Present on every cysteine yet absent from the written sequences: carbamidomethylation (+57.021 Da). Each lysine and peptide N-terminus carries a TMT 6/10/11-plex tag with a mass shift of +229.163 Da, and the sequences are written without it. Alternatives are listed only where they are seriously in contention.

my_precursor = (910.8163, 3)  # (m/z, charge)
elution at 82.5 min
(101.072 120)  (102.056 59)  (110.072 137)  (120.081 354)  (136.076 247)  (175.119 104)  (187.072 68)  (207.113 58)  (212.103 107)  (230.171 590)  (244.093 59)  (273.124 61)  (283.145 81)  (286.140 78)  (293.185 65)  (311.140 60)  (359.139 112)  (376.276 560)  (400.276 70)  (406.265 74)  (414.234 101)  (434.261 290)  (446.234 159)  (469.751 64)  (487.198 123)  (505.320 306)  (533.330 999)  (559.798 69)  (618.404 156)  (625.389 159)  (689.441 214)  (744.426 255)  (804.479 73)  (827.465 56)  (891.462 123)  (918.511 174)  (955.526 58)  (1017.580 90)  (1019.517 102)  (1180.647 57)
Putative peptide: GFVPNM[Oxidation]QVEGVFYVNDALEK
Match probability: 0.99
Lower-ranked matches: none
Elemental formula: C119[13C]8H194N26[15N]2O36S
Precursor error: +4.8 ppm
Bonds covered: 12 of 19
Neutral mass: 2729.427 Da
Order not shown by the fragments: G1-F2, P4-N5, V8-F12, N15-D16
Ion assignments:
y1 376.276
y2 505.320
y3 618.404
y4 689.441
y6 918.511
y7 1017.580
y8 1180.647
b2 434.261
b3 533.330
b5 744.426
b6 891.462
b7 1019.517
b6-64 827.465
b7-64 955.526
a2 406.265
int. EG 187.072
int. PN 212.103
int. FY-28 283.145
int. VEG 286.140
int. FY 311.140
int. PNM[Oxidation] 359.139
int. PNM[Oxidation]Q 487.198
imm(Q) 101.072
imm(E) 102.056
imm(F) 120.081
imm(Y) 136.076
intact tag 230.171

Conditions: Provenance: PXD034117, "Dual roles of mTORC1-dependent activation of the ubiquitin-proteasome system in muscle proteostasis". Organism: Mus musculus. Sample details: material: skeletal muscle. Proteins were digested with trypsin. Acquisition was done on Q Exactive HF.